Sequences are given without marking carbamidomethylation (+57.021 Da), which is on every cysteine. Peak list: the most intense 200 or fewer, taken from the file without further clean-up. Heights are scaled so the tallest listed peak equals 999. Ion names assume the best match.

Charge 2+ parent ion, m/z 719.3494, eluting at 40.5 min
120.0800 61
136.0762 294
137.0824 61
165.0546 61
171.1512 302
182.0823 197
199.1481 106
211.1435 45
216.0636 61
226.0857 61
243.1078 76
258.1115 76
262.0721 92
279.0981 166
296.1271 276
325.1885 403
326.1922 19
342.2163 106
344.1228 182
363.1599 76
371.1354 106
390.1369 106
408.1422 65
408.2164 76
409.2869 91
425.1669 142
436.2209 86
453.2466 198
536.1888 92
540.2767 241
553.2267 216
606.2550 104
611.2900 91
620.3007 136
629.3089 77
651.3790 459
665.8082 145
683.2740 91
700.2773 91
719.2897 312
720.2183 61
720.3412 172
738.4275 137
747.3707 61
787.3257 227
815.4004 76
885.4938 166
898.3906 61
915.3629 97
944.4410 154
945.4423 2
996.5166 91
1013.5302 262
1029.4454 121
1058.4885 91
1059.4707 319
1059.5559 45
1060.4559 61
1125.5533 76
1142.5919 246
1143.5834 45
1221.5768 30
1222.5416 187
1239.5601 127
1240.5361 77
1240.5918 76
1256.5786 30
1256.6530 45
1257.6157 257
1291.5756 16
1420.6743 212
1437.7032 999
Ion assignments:
  1437.7032 p
  651.3790 b6
  325.1885 PLN internal
  171.1512 a2
  136.0762 immonium Y
  296.1271 y2
  1013.5302 b9
  1142.5919 b10
  787.3257 y6
  553.2267 y4
  453.2466 PLNQ internal
  182.0823 y1
  1222.5416 y10-NH3
  279.0981 y2-NH3
  885.4938 b8
  425.1669 y3
  738.4275 b7
  1239.5601 y10
  1029.4454 y8
  199.1481 b2
  536.1888 y4-NH3
  683.2740 y5-NH3
  409.2869 b4
  996.5166 b9-NH3
  258.1115 QE internal
  1125.5533 b10-NH3
  408.1422 y3-NH3
  120.0800 immonium F
  211.1435 PL internal
  1256.6530 b11
  1221.5768 y10-H2O
  326.1922 PLN internal M+1
Best candidate: VVPLNQSFQENY 99%
Mods: none; Molecular formula: C65H96N16O21; Calculated monoisotopic mass: 1436.6936 Da; Share of listed intensity explained: 59%; Cleavages seen: 8 of 11; Protein: Calpain-2 catalytic subunit (CAPN2, P17655); Protein positions: 124-135; Cleavage: one end was not made by the enzyme

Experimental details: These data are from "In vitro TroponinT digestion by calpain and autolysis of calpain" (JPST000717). The sample under study is from Homo sapiens. In vitro proteolysis assay in which troponin T was digested by calpain-1 or calpain-2 for different times, and autolysis and cross-cleavage of calpains were examined. Digests were labelled with iTRAQ and analysed by LC-MS/MS to map cleavage sites and compare time courses between isoforms. Sample details: material: in vitro protein digest (troponin T and calpain); treatment: calpain digestion. Cleavage enzyme: trypsin. Note that the instrument was TripleTOF 5600.